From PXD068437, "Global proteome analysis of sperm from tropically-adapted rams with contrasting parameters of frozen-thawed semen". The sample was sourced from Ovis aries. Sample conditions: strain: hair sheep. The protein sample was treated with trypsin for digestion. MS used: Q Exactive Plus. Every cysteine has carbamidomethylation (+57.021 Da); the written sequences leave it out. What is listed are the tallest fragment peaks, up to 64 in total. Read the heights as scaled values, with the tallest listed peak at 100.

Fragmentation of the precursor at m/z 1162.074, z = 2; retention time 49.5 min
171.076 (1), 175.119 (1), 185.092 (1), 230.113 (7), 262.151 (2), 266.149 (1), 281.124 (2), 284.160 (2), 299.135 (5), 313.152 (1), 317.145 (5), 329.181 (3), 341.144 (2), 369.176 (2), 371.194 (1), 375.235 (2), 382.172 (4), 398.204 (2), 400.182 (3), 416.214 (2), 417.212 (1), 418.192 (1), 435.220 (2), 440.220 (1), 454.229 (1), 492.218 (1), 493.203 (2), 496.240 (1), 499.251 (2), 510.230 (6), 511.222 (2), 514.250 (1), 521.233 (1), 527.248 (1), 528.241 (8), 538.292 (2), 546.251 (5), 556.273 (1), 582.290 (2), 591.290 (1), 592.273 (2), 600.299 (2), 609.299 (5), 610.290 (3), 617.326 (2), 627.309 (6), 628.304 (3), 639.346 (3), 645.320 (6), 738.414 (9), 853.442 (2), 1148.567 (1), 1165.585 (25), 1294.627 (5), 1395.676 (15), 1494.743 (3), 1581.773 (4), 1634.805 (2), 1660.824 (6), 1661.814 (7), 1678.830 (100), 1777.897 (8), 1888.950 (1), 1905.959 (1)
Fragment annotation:
m/z 175.119: y1
m/z 185.092: int(PS)
m/z 230.113: b3
m/z 262.151: y2
m/z 266.149: int(VPS-H2O)
m/z 284.160: int(VPS)
m/z 299.135: b4-H2O
m/z 313.152: int(PSQ)
m/z 317.145: b4
m/z 329.181: int(TQV)
m/z 375.235: y3
m/z 400.182: b5-H2O
m/z 416.214: int(STQV)
m/z 418.192: b5
m/z 514.250: int(PSVTE)
m/z 527.248: int(PSQDV)
m/z 528.241: b6-H2O
m/z 546.251: b6
m/z 617.326: a7
m/z 627.309: b7-H2O
m/z 639.346: y5
m/z 645.320: b7
m/z 738.414: y6
m/z 853.442: y7
m/z 1148.567: y10-NH3
m/z 1165.585: y10
m/z 1294.627: y11
m/z 1395.676: y12
m/z 1494.743: y13
m/z 1581.773: y14
m/z 1660.824: y15-H2O
m/z 1661.814: y15-NH3
m/z 1678.830: y15
m/z 1777.897: y16
m/z 1905.959: y17
Putative peptide: TGASTQVPSVTEPSQDVTYLSR (confidence 0.99)
Molecular formula: C98H159N27O38 | Intensity explained: 81% | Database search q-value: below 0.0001 | Neutral mass: 2322.133 Da